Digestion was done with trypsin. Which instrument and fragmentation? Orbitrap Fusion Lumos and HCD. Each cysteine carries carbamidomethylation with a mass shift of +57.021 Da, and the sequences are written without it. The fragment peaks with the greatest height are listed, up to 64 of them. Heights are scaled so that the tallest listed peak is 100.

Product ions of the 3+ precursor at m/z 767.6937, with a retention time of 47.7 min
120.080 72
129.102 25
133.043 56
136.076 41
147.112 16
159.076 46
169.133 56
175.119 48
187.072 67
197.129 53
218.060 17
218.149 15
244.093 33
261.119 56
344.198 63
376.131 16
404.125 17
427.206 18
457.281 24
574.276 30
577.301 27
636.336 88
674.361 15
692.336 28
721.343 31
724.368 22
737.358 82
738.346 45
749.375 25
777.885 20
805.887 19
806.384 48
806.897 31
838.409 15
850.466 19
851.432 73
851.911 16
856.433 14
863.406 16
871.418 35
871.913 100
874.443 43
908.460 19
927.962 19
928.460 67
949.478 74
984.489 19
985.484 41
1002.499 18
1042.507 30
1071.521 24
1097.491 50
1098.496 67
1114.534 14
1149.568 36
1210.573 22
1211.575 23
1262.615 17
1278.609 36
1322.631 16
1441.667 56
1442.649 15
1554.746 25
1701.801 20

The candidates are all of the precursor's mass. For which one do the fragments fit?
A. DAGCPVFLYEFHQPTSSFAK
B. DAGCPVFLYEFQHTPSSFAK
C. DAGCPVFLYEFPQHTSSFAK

Option: B; peptide: DAGCPVFLYEFQHTPSSFAK. Matches (b and y ions) = 15 for A, 17 for B and 15 for C.

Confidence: almost certain, 99%
What each peak is:
120.08  immonium F
129.10  y1-H2O
133.04  immonium C(cam)
136.08  immonium Y
147.11  y1
159.08  a2
187.07  b2
218.15  y2
244.09  b3
344.20  internal-PVF
376.13  a4
404.13  b4
457.28  internal-PVFL
636.34  y6
721.34  y12++
777.89  y13++
851.43  y14++
856.43  y8-H2O
874.44  y8
949.48  y16++
984.49  y9-H2O
985.48  y9-NH3
1002.50  y9
1149.57  y10
1278.61  y11
1441.67  y12
1554.75  y13
1701.80  y14
Likely interfering peptide: KGDIYFNSGDLLMIDRENFVYFHDR, charge 4, m/z 766.87; its peaks: y1 175.12, y3 427.21, y4 574.28, b5 577.30, b6 724.37, b7 838.41, b10 1097.49, b11 1210.57